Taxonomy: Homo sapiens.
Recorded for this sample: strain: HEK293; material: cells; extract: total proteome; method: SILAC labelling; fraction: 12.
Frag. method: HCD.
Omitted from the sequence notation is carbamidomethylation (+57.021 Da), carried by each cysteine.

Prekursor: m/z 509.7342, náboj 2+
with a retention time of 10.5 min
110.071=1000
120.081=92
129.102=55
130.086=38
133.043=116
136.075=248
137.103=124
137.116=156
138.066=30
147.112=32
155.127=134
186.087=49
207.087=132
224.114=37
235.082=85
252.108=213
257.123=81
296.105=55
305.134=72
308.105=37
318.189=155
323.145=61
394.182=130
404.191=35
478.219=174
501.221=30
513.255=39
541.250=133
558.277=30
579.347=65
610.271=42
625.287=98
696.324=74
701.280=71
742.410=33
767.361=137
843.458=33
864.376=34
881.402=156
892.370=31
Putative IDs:
1. HNAAFGNCK [90%]
PTMs: only the fixed ones; Mass error: +8.6 ppm; Explained intensity: 52%; Bonds covered: 5 of 8; Measured neutral mass: 1017.454 Da; Residues whose order the peaks leave open: H1-N2, G6-C8
Annotated peaks:
110.07: Imm-H
120.08: Imm-F
129.10: y1-H2O
130.09: y1-NH3
133.04: Imm-C(cam)
147.11: y1
186.09: internal NA
224.11: a2
235.08: b2-NH3
252.11: b2
257.12: internal NAA
305.13: b3-H2O
323.15: b3
394.18: b4
404.19: internal NAAF
513.26: a5
541.25: b5